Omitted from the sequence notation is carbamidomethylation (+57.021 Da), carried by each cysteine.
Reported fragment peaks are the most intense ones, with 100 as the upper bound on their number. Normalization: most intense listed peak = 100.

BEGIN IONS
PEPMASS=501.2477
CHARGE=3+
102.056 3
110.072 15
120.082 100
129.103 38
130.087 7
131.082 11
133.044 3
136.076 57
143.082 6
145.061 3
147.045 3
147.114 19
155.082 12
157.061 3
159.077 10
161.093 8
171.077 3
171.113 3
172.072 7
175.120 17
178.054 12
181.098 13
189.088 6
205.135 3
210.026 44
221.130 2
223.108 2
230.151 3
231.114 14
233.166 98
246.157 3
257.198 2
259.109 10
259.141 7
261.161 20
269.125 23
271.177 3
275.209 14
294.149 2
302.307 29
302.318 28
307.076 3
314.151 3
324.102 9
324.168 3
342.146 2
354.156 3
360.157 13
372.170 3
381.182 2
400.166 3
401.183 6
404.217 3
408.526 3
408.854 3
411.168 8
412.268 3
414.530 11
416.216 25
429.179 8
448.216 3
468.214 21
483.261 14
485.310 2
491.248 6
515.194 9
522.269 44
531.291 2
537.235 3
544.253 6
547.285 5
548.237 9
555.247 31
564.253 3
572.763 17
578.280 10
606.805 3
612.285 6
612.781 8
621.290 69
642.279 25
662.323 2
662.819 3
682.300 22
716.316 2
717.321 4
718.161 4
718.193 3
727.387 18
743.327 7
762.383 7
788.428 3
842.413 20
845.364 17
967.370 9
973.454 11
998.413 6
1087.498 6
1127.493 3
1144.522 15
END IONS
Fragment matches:
  110.072 immonium H
  120.082 immonium F
  129.103 y1-H2O+
  130.087 y1-NH3+
  147.114 y1+
  233.166 a2+
  257.198 y2-H2O+
  261.161 b2+
  269.125 PGN internal
  275.209 y2+
  400.166 PGNM internal
  412.268 y3+
  414.530 y11+++
  515.194 PGNMD internal
  544.253 y9++
  564.253 y10-NH3++
  572.763 y10++
  612.285 y11-H2O++
  612.781 y11-NH3++
  621.290 y11++
  727.387 y6+
  842.413 y7+
  973.454 y8+
  1087.498 y9+
  1127.493 y10-NH3+
  1144.522 y10+
Likeliest peptide: IFPGNMDNNSHKK (0.99)
Elemental formula: C64H100N20O20S
Calculated mass: 1500.7143 Da
Mass error: +4.6 ppm
Matched intensity: 44%
Protein's organism: Bos taurus
Neutral mass: 1500.721 Da

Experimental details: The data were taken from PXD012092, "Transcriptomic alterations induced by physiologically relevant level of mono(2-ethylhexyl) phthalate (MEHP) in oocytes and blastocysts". Material from Bos taurus was analysed. Experimental condition: material: in vitro matured oocytes (pool of 200). The digesting enzyme was trypsin. Instrument of acquisition: Q Exactive.